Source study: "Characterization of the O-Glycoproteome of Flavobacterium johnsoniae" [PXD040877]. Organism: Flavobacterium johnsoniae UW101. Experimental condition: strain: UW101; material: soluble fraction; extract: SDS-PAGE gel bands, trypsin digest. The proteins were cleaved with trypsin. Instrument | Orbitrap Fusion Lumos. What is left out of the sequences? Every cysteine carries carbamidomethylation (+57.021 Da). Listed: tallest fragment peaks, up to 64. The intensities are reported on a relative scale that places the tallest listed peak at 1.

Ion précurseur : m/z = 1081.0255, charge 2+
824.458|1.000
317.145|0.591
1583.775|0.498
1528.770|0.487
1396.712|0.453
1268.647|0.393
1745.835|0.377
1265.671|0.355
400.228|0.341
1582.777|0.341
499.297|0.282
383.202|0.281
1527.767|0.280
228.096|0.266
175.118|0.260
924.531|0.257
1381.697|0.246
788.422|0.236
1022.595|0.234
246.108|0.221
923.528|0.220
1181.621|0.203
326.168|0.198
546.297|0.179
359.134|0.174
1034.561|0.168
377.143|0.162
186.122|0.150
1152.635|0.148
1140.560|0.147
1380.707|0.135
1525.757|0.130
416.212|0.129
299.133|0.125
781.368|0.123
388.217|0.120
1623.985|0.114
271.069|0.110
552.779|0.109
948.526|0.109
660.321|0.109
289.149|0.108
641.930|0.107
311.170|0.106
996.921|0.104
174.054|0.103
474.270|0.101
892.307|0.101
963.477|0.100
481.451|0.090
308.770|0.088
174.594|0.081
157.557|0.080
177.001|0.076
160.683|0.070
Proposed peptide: TSGAVYGEGASFFVLENERK
Reliability: secure, 99%
Not ruled out: -
Modifications: none | Chemical formula: C96H145N25O32 | Mass error: -5.7 ppm | Intensity explained: 39% | Bond coverage: 11 of 19 | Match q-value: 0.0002 | Organism: Flavobacterium johnsoniae | Precursor neutral mass: 2160.036 Da | Order not fixed by the main ion series: T1-G3, G9-A10, F13-V14, L15-E16, N17-K20
Labelled peaks:
mz,ion
546.297,y(4)
788.422,y(6) +LE
1034.561,y(8) +FV
1181.621,y(9) +F
1268.647,y(10) +S
1396.712,y(12) +GA
1525.757,y(13) +E
1582.777,y(14) +G
1745.835,y(15) +Y
246.108,b(3) +TSG
317.145,b(4) +A
416.212,b(5) +V
228.096,b(3)-H2O
299.133,b(4)-H2O
289.149,a(4)
388.217,a(5)
1583.775,y(14) isotope